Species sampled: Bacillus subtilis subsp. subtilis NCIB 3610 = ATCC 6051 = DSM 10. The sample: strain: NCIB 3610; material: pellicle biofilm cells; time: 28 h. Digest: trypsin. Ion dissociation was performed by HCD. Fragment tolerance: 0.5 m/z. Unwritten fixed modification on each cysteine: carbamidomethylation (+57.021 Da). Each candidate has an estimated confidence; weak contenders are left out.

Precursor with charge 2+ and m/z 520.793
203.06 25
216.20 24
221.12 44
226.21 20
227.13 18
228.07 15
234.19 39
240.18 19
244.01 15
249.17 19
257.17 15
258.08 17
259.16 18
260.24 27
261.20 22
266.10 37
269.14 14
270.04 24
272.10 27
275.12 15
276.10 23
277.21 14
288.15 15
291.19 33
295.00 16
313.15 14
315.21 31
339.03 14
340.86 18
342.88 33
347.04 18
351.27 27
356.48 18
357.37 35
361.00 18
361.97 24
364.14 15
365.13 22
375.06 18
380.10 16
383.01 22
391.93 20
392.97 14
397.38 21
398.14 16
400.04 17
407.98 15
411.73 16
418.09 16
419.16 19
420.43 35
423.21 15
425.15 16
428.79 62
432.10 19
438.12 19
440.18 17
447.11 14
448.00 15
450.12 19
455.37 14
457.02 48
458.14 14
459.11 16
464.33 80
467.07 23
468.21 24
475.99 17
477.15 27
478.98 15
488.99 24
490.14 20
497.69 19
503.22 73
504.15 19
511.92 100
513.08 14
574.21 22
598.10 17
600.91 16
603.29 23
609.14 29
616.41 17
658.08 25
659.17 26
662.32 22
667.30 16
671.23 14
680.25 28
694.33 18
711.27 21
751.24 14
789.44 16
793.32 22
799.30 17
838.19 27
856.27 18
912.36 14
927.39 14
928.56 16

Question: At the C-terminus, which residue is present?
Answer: Lysine, K.

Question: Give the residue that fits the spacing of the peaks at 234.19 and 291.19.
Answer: A gap of 57.00 fits glycine (G), residue mass 57.02.

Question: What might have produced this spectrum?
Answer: LAK(+70.04)GYFGSK
Reliability: fairly confident
Alternatives: none

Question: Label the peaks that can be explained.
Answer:
234.19 y2
291.19 y3
428.79 y7++
438.12 y4
440.18 b4
464.33 y8++
511.92 p-H2O++
603.29 b5
789.44 b7-H2O
927.39 y8